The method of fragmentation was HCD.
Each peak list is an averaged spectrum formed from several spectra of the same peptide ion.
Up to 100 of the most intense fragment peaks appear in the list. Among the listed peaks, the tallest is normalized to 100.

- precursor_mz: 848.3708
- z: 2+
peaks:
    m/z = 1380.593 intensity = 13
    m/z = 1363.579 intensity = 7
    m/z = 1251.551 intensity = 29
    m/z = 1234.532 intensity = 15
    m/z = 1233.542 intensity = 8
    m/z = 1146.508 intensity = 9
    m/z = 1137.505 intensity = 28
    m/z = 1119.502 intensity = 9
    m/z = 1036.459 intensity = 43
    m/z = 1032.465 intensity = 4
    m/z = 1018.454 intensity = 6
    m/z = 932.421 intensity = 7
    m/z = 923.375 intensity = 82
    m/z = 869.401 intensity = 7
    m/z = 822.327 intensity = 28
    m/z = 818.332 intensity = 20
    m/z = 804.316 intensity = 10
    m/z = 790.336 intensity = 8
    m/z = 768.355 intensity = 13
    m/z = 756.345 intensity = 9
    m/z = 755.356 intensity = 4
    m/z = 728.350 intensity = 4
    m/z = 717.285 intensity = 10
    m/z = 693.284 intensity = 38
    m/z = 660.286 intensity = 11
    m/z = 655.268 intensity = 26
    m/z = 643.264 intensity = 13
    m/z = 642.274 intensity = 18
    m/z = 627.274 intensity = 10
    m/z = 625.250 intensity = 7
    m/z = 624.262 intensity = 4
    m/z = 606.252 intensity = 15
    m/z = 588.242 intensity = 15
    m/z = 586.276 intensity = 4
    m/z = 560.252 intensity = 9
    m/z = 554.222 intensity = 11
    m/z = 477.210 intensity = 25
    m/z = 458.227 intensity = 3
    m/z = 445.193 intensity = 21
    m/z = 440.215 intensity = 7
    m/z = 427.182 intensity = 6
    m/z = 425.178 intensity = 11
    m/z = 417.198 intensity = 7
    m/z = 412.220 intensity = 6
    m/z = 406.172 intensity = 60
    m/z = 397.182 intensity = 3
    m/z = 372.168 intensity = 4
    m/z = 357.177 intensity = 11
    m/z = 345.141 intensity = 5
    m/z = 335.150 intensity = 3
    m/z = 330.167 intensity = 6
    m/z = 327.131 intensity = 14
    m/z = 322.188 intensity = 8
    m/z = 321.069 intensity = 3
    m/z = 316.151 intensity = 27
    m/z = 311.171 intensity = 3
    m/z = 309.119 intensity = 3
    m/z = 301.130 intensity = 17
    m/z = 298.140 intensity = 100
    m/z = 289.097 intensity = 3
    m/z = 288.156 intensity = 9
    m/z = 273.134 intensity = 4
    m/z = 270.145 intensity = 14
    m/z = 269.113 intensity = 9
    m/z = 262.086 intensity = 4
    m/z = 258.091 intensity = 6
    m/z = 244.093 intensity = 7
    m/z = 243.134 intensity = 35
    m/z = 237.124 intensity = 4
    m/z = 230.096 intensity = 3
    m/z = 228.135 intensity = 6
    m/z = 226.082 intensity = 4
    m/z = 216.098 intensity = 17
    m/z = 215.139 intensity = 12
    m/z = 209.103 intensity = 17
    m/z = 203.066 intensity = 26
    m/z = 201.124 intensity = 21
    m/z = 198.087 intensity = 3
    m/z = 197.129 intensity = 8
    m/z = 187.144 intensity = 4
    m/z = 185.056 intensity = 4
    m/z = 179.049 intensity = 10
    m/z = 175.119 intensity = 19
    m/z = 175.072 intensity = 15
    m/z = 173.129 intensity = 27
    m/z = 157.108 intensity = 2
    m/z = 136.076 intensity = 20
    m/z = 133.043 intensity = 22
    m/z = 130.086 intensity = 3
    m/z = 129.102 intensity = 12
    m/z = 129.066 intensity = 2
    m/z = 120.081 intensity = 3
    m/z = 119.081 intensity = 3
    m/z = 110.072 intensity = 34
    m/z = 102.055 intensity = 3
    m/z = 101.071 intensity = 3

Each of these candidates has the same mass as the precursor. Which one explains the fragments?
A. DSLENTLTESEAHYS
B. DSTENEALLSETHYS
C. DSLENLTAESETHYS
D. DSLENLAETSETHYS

Which one? A, DSLENTLTESEAHYS. Compare the matched b and y ions: 15 for A, 3 for B, 9 for C and 9 for D.

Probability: 99%
Peak identities: 269.113 is y2; 406.172 is y3; 477.210 is y4; 606.252 is y5; 693.284 is y6; 822.327 is y7; 923.375 is y8; 1036.459 is y9; 1137.505 is y10; 1251.551 is y11; 1380.593 is y12; 203.066 is b2; 316.151 is b3; 445.193 is b4; 660.286 is b6; 588.242 is y5-18; 804.316 is y7-18; 1018.454 is y9-18; 1119.502 is y10-18; 560.252 is y10-18^2; 1233.542 is y11-18; 1234.532 is y11-17; 185.056 is b2-18; 298.140 is b3-18; 427.182 is b4-18; 642.274 is b6-18; 643.264 is b6-17; 755.356 is b7-18; 756.345 is b7-17; 175.072 is a2; 288.156 is a3; 417.198 is a4; 173.129 is int. SL-28; 187.144 is int. TL-28; 197.129 is int. TL-18; 198.087 is int. NT-18; 201.124 is int. SL; 209.103 is int. AH; 215.139 is int. TL; 216.098 is int. NT; 226.082 is int. EN-18; 243.134 is int. LE; 244.093 is int. EN; 273.134 is int. HY-28; 301.130 is int. HY; 327.131 is int. ENT-18; 330.167 is int. SLE; 345.141 is int. ENT; 357.177 is int. LEN; 372.168 is int. AHY; 425.178 is int. SEAH; 458.227 is int. LENT; 102.055 is imm E; 110.072 is imm H; 136.076 is imm Y